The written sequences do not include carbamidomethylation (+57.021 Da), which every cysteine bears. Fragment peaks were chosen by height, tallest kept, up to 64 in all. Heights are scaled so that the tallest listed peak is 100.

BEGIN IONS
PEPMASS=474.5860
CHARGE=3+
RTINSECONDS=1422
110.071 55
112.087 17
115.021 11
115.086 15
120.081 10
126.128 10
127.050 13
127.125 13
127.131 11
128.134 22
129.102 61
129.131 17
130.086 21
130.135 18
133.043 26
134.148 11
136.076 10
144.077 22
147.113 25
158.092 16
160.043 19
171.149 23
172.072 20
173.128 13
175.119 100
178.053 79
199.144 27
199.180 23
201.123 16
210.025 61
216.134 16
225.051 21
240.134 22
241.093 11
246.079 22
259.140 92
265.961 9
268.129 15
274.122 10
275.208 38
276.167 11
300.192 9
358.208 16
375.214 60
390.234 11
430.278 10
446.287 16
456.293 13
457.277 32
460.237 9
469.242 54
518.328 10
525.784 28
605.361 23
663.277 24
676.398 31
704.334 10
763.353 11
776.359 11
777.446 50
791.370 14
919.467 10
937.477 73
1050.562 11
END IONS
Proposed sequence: NGSLICTASKDKK
Certainty: 0.99
Also possible: none
Mods: only the fixed ones
Formula: C58H104N18O21S
Theoretical neutral mass: 1420.7344 Da
Matched intensity: 34%
Species: Mus musculus
What each peak is:
y1: 147.113
y2: 275.208
y3: 390.234
y4: 518.328
y5: 605.361
y6: 676.398
y7: 777.446
y8: 937.477
y8²⁺: 469.242
y9: 1050.562
y9²⁺: 525.784
b2: 172.072
y1-H2O: 129.102
y1-NH3: 130.086
y8-H2O: 919.467
y8-H2O²⁺: 460.237
b3-H2O: 241.093
a2: 144.077
immonium C(cam): 133.043

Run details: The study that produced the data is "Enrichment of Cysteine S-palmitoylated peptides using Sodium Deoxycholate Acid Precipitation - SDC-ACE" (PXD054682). Organisms in this study: Acyrthosiphon pisum and Mus musculus. The sample: material: tissue membrane protein fraction (pooled TMT mix of six tissues); tmt channels: kidney, heart, brain, liver, brown adipose tissue, white adipose tissue (2 replicates each), tissue mixture; extract: SDC-ACE enriched de-palmitoylated peptides; method: TMTpro labelling, high pH RP fractionation, Orbitrap Exploris 480, HCD; fraction: high pH fraction 03. The digestion used trypsin. Peptides were fragmented with HCD.